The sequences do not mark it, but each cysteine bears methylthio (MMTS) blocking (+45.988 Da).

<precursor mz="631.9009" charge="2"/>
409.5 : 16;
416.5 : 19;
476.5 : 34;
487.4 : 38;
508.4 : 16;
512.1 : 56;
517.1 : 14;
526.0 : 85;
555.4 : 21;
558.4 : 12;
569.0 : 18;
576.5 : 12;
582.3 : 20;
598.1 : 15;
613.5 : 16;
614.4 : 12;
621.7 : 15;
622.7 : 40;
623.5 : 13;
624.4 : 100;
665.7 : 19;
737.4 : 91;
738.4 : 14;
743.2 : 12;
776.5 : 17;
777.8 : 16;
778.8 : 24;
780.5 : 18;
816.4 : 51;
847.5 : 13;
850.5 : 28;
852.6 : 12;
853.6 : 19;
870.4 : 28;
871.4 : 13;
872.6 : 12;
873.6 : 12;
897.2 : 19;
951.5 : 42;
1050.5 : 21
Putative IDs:
1. VLVTLIHALQR | 99%
Modified residues: none
Molecular formula: C58H103N17O14
Calculated mass: 1261.7870 Da
Precursor mass error: +0.2 ppm
Share of listed intensity explained: 53%
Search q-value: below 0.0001
Species: Bemisia tabaci
Measured neutral mass: 1261.787 Da
Order taken from the database: L9-R11
Peaks accounted for: 476.5 [y8 2+]; 487.4 [y4]; 508.4 [b5-H2O]; 526.0 [y9 2+]; 582.3 [y10 2+]; 622.7 [precursor-H2O 2+]; 624.4 [y5]; 737.4 [y6]; 738.4 [y6 13C]; 776.5 [b7]; 847.5 [b8]; 850.5 [y7]; 951.5 [y8]; 1050.5 [y9]

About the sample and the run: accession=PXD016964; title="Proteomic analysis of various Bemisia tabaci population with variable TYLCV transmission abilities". Sample organism: Bemisia tabaci. Sample details: material: whole adult insects; medium: cotton seedlings. Protease for the digest: trypsin. Instrument = LTQ Orbitrap Velos. MS2 resolution: low (0.5 m/z tolerance).